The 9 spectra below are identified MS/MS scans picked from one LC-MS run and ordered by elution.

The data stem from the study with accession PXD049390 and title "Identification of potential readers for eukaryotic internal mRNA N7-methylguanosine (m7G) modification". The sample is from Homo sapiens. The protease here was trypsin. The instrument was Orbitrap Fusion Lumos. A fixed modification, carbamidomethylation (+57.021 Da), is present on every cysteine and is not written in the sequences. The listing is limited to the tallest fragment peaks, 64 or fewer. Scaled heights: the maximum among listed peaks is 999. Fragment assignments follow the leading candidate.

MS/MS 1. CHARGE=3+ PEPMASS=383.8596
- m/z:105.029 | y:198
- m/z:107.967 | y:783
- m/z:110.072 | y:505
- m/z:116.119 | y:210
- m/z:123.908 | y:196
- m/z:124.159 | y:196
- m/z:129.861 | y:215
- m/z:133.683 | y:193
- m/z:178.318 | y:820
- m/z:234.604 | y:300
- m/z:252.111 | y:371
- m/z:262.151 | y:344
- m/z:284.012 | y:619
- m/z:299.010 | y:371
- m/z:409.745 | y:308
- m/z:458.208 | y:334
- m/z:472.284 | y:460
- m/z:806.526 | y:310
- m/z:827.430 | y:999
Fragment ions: 827.43 = y7, 110.07 = imm(H), 472.28 = y4, 252.11 = internal GGH, 262.15 = y2
Suggested sequence: AGGHPEEPLSR [fairly high, 90%]
Bond coverage: 3 of 10
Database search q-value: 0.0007

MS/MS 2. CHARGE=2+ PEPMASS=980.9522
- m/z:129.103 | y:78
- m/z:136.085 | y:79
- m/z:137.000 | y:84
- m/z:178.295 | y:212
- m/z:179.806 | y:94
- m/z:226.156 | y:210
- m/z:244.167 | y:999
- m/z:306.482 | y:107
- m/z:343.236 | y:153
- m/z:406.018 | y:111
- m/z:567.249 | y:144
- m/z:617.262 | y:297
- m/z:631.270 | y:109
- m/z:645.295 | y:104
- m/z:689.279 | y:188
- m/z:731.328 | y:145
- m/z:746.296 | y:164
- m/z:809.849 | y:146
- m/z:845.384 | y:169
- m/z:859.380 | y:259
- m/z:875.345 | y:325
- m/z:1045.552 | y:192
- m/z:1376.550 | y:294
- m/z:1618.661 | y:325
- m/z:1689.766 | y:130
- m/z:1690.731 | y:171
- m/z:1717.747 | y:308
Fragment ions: 244.17 = y2, 1618.66 = b13, 875.35 = b7, 1717.75 = b14, 617.26 = b5, 1376.55 = b11, 859.38 = b14^2+, 226.16 = y2-H2O, 746.30 = b6, 343.24 = y3, 809.85 = b13^2+, 631.27 = b10^2+, 129.10 = y1-H2O
Suggested sequence: RSEEDEEKEEDIEVPK [fairly high, 85%] or RESEDEEKEEDIEVPK [very low, 5%]
Bond coverage: 7 of 15
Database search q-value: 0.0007

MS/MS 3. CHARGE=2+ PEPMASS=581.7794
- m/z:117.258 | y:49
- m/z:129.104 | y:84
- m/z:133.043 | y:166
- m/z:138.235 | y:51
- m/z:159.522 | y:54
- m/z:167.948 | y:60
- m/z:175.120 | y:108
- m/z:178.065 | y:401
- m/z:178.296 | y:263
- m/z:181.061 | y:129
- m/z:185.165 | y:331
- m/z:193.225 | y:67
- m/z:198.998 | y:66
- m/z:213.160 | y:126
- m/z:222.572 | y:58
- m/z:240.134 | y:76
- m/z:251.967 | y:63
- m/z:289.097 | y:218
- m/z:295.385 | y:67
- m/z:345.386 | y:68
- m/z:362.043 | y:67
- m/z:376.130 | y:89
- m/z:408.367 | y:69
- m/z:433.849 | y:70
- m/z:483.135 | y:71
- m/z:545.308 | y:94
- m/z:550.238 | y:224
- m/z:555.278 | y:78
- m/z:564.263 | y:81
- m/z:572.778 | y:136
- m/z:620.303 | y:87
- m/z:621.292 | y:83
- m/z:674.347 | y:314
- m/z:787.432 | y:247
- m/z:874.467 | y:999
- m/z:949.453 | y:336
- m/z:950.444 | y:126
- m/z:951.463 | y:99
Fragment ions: 874.47 = y7, 674.35 = y5, 787.43 = y6, 289.10 = b2, 133.04 = a1, 572.78 = prec-H2O^2+, 175.12 = y1, 545.31 = y4, 376.13 = b3
Suggested sequence: CQSLEEIQR [high, 99%]
Bond coverage: 5 of 8
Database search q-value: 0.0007

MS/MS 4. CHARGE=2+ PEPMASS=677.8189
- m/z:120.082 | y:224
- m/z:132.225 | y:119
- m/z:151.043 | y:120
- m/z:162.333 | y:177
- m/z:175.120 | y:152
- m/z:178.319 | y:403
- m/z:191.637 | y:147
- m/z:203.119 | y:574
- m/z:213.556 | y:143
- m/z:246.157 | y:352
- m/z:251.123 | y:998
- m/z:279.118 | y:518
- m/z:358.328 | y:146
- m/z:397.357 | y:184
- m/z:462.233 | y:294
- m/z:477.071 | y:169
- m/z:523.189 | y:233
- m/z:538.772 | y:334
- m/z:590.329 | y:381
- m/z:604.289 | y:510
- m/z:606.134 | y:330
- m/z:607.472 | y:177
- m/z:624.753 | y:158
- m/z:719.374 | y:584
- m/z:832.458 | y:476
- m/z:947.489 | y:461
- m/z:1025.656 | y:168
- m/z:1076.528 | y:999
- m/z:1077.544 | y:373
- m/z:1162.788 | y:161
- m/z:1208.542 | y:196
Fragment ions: 1076.53 = y9, 251.12 = a2, 719.37 = y6, 279.12 = b2, 604.29 = y10^2+, 832.46 = y7, 947.49 = y8, 590.33 = y5, 246.16 = y2, 538.77 = y9^2+, 462.23 = y4, 523.19 = b4, 120.08 = imm(F), 175.12 = y1
Suggested sequence: FMEDIEKSEAR [high, 99%]
Bond coverage: 9 of 10
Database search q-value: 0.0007

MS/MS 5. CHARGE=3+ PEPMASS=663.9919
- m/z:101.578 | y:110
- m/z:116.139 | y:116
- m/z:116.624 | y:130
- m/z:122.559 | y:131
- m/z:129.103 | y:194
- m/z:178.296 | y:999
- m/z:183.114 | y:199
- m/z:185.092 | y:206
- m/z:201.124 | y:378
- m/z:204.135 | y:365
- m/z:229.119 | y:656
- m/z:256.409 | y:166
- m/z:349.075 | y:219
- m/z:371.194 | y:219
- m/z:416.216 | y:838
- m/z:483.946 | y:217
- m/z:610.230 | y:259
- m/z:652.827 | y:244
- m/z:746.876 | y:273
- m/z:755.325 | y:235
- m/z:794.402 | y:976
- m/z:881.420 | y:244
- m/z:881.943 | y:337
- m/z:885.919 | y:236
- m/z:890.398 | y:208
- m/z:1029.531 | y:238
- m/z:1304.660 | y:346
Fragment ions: 794.40 = y16^2+, 416.22 = y4, 229.12 = b2, 201.12 = a2, 204.14 = y2, 652.83 = y13^2+, 1029.53 = y10, 371.19 = internal SPSV, 185.09 = internal SP, 129.10 = y1-H2O
Suggested sequence: LDSSPSVSSTLAAKDDPDGK [fairly high, 90%]
Bond coverage: 6 of 19
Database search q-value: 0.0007

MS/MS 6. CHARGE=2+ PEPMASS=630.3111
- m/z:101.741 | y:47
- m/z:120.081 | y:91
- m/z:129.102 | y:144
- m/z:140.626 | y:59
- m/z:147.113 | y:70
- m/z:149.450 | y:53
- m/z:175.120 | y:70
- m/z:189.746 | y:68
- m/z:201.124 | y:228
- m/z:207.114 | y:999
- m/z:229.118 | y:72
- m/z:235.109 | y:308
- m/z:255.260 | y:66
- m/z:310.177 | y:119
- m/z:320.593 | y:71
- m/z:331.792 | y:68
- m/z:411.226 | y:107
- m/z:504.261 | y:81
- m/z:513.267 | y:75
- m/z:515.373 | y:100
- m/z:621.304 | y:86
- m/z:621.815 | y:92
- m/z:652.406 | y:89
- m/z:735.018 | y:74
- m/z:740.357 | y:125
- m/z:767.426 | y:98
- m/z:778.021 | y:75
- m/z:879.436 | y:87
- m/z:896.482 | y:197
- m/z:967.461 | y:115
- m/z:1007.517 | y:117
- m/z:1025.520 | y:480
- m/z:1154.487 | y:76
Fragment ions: 207.11 = a2, 1025.52 = y8, 235.11 = b2, 201.12 = internal DL-CO, 896.48 = y7, 129.10 = y1-H2O, 310.18 = y2, 1007.52 = y8-H2O, 411.23 = y3, 767.43 = y6, 120.08 = imm(F), 652.41 = y5, 621.30 = prec-H2O^2+, 504.26 = y8-H2O^2+, 513.27 = y8^2+, 229.12 = internal DL, 147.11 = y1
Suggested sequence: SFEEDLKTYK [high, 99%]
Bond coverage: 7 of 9
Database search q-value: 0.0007

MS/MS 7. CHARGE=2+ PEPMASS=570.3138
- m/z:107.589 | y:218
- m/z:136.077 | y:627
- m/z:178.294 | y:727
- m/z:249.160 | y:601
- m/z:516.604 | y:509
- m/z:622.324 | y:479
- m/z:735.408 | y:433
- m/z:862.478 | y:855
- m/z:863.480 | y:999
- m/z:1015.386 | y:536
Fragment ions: 863.48 = y7, 136.08 = imm(Y), 249.16 = a2, 622.32 = y5, 735.41 = y6
Suggested sequence: YIQIGFDKR [fairly high, 90%]
Bond coverage: 3 of 8
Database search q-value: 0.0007

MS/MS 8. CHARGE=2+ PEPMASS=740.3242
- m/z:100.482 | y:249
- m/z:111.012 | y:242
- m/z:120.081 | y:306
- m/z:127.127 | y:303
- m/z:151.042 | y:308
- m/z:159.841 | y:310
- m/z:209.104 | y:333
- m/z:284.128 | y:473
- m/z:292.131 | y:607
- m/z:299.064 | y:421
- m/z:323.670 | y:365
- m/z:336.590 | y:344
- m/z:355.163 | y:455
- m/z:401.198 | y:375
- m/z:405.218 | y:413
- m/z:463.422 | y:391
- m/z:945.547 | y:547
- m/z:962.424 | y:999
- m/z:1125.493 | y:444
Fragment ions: 962.42 = y8, 284.13 = b3, 355.16 = b4, 1125.49 = y9
Suggested sequence: DPAAYPDMESDIR [fairly high, 90%]
Bond coverage: 3 of 12
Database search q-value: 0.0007

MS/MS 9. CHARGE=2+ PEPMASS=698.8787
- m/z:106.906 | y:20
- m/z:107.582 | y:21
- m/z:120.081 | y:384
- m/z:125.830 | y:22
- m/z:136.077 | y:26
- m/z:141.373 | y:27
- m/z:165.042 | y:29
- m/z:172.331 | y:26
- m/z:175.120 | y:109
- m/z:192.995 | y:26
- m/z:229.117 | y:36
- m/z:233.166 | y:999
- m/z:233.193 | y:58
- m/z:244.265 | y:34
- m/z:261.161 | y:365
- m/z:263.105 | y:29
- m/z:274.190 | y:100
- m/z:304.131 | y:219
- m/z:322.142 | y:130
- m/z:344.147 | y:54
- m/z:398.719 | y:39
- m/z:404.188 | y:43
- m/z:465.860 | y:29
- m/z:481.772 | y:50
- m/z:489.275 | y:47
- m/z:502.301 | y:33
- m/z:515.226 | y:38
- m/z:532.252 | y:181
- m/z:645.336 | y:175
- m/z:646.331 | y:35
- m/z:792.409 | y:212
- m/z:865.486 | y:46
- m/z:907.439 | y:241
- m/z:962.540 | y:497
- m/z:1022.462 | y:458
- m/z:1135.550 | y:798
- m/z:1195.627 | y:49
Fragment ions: 962.54 = y8, 120.08 = imm(F), 304.13 = b3-H2O, 322.14 = b3, 175.12 = y1, 274.19 = y2, 481.77 = y8^2+, 865.49 = y7, 502.30 = y4, 136.08 = imm(Y)
Suggested sequence: SSFLPSYIIDVR [high, 99%]
Bond coverage: 6 of 11
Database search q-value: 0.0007